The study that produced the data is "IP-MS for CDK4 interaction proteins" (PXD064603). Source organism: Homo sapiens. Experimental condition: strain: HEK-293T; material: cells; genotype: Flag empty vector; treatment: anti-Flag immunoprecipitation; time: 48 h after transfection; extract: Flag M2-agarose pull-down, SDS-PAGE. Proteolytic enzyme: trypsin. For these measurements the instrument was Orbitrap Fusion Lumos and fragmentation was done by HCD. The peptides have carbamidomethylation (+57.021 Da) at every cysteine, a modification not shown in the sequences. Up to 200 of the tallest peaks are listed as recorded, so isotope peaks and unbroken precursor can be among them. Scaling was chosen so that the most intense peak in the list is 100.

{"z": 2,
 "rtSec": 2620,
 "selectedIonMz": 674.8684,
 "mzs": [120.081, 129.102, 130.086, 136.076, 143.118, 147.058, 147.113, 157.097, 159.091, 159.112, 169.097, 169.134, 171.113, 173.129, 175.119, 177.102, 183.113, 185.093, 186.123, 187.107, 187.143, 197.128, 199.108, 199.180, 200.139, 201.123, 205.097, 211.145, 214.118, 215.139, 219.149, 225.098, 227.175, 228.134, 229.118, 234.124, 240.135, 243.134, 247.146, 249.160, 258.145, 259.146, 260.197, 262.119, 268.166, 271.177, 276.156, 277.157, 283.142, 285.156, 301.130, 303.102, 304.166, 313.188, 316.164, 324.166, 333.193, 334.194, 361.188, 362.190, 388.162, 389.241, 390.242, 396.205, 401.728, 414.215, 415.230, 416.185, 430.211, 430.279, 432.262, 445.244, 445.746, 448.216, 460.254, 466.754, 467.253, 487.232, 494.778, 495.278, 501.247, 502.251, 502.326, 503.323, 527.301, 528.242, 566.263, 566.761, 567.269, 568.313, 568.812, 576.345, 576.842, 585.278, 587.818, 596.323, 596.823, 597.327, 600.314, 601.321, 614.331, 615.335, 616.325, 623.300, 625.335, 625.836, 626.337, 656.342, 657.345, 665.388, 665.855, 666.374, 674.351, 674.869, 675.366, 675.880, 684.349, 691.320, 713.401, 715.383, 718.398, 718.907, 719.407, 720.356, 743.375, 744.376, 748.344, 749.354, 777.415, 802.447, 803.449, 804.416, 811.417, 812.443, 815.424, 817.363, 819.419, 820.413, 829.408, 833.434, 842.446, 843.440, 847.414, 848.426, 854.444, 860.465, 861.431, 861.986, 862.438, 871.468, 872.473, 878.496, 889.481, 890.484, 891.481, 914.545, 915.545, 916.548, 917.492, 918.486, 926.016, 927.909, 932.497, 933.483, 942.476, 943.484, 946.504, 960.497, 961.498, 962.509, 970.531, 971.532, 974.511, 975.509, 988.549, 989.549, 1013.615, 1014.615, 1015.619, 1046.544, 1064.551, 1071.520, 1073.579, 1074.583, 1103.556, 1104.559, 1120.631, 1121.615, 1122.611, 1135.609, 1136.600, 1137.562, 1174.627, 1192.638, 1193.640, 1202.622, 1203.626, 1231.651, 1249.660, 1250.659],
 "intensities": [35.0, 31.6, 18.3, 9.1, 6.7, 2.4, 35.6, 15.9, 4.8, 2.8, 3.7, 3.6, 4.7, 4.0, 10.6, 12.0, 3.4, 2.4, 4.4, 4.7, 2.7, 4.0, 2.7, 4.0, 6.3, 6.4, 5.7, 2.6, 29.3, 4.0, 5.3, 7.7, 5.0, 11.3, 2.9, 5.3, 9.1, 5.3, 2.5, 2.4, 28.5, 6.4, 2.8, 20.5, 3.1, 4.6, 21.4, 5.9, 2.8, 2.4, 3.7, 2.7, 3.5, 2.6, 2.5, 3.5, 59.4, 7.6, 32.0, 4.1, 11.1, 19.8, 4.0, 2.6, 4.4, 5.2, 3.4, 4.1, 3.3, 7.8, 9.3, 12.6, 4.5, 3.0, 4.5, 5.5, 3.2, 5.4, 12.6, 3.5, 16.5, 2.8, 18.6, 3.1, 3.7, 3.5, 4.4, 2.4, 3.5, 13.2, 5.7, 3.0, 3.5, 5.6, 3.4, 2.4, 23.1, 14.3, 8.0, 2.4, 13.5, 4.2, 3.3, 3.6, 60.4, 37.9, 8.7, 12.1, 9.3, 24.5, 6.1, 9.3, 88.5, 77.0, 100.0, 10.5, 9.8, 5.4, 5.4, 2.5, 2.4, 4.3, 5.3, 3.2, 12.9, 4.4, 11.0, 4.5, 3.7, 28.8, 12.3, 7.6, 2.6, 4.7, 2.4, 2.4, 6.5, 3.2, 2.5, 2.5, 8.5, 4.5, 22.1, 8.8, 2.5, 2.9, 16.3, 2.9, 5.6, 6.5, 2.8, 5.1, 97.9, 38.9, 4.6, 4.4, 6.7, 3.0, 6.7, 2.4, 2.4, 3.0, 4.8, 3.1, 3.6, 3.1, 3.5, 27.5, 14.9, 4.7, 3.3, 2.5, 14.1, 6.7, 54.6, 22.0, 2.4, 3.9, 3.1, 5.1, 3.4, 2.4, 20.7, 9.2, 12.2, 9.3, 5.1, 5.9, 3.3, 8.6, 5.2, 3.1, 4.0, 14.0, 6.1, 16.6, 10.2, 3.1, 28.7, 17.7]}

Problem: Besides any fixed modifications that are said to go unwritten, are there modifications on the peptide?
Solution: No, nothing to report.

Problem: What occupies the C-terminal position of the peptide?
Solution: Lysine, written K.

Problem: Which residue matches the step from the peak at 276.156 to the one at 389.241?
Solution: Between the peaks lies a gap of 113.085, matching leucine or isoleucine (L/I), for which the residue mass is 113.084.

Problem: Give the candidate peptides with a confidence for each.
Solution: VGGFVSHYLLEK
Estimated confidence: 99%

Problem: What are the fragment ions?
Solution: 147.113 -> y1 | 276.156 -> y2 | 389.241 -> y3 | 502.326 -> y4 | 665.388 -> y5 | 802.447 -> y6 | 401.728 -> y6^2 | 889.481 -> y7 | 445.244 -> y7^2 | 988.549 -> y8 | 494.778 -> y8^2 | 1135.609 -> y9 | 568.313 -> y9^2 | 1192.638 -> y10 | 596.823 -> y10^2 | 1249.660 -> y11 | 625.335 -> y11^2 | 157.097 -> b2 | 214.118 -> b3 | 361.188 -> b4 | 460.254 -> b5 | 684.349 -> b7 | 847.414 -> b8 | 960.497 -> b9 | 1073.579 -> b10 | 1202.622 -> b11 | 130.086 -> y1-NH3 | 258.145 -> y2-H2O | 871.468 -> y7-H2O | 970.531 -> y8-H2O | 1174.627 -> y10-H2O | 587.818 -> y10-H2O^2 | 1231.651 -> y11-H2O | 616.325 -> y11-H2O^2 | 829.408 -> b8-H2O | 129.102 -> a2 | 186.123 -> a3 | 333.193 -> a4 | 432.262 -> a5 | 819.419 -> a8 | 932.497 -> a9 | 674.869 -> parent^2 | 159.112 -> VS-CO internal | 169.097 -> VS-H2O internal | 177.102 -> GF-CO internal | 187.107 -> VS internal | 199.180 -> LL-CO internal | 205.097 -> GF internal | 215.139 -> LE-CO internal | 219.149 -> FV-CO internal | 225.098 -> SH internal | 227.175 -> LL internal | 243.134 -> LE internal | 247.146 -> FV internal | 249.160 -> YL-CO internal | 262.119 -> GGF internal | 277.157 -> YL internal | 301.130 -> HY internal | 304.166 -> GFV internal | 324.166 -> VSH internal | 388.162 -> SHY internal | 390.242 -> YLL internal | 414.215 -> HYL internal | 487.232 -> VSHY internal | 501.247 -> SHYL internal | 527.301 -> HYLL internal | 120.081 -> F immonium | 136.076 -> Y immonium | 259.146 -> y2-H2O+i | 334.194 -> a4+i | 362.190 -> b4+i | 445.746 -> y7^2+i | 495.278 -> y8^2+i | 502.251 -> SHYL internal+i | 568.812 -> y9^2+i | 597.327 -> y10^2+i | 625.836 -> y11^2+i | 626.337 -> y11^2+2i | 675.366 -> parent^2+i | 803.449 -> y6+i | 872.473 -> y7-H2O+i | 890.484 -> y7+i | 891.481 -> y7+2i | 961.498 -> b9+i | 962.509 -> b9+2i | 971.532 -> y8-H2O+i | 989.549 -> y8+i | 1074.583 -> b10+i | 1193.640 -> y10+i | 1203.626 -> b11+i | 1250.659 -> y11+i

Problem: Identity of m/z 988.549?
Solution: m/z 988.549 corresponds to y8, i.e. the last 8 residues (VSHYLLEK), charge 1+.

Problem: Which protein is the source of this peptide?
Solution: Unconventional myosin-VI (MYO6, Q9UM54), residues 221 to 232.

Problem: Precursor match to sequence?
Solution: Compared with the calculated m/z (674.8666), the error amounts to +2.6 ppm.

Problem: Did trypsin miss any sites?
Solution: It has none.